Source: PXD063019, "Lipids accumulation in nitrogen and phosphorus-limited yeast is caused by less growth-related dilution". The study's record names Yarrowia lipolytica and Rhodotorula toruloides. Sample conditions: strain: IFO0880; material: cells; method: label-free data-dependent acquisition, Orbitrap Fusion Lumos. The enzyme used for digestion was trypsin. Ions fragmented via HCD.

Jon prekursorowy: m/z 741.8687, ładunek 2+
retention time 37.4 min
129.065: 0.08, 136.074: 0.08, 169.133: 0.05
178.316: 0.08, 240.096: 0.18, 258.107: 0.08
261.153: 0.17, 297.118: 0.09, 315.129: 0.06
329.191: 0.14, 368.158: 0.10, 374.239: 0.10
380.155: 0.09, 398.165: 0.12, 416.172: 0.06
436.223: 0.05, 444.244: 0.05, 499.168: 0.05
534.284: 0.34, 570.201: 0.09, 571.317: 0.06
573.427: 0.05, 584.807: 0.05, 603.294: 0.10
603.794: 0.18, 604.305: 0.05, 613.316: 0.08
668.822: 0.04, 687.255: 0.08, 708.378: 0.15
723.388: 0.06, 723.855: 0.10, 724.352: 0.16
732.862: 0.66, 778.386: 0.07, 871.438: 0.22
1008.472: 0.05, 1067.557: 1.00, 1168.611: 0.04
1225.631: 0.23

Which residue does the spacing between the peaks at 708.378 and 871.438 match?
The gap comes to 163.060. The residue that fits is tyrosine (Y), residue mass 163.063.

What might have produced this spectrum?
EQGTPVYHLEGPR
Certainty: 0.99

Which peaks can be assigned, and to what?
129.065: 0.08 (?), 136.074: 0.08 (imm. Y), 169.133: 0.05 (?)
178.316: 0.08 (?), 240.096: 0.18 (b2-H2O), 258.107: 0.08 (b2)
261.153: 0.17 (?), 297.118: 0.09 (b3-H2O), 315.129: 0.06 (b3)
329.191: 0.14 (y3), 368.158: 0.10 (?), 374.239: 0.10 (?)
380.155: 0.09 (?), 398.165: 0.12 (b4-H2O), 416.172: 0.06 (b4)
436.223: 0.05 (y7(2+)), 444.244: 0.05 (?), 499.168: 0.05 (?)
534.284: 0.34 (y9(2+)), 570.201: 0.09 (?), 571.317: 0.06 (y5)
573.427: 0.05 (?), 584.807: 0.05 (y10(2+)), 603.294: 0.10 (?)
603.794: 0.18 (?), 604.305: 0.05 (?), 613.316: 0.08 (y11(2+))
668.822: 0.04 (?), 687.255: 0.08 (?), 708.378: 0.15 (y6)
723.388: 0.06 (?), 723.855: 0.10 (?), 724.352: 0.16 (?)
732.862: 0.66 (prec-H2O(2+)), 778.386: 0.07 (?), 871.438: 0.22 (y7)
1008.472: 0.05 (b9-NH3), 1067.557: 1.00 (y9), 1168.611: 0.04 (y10)
1225.631: 0.23 (y11)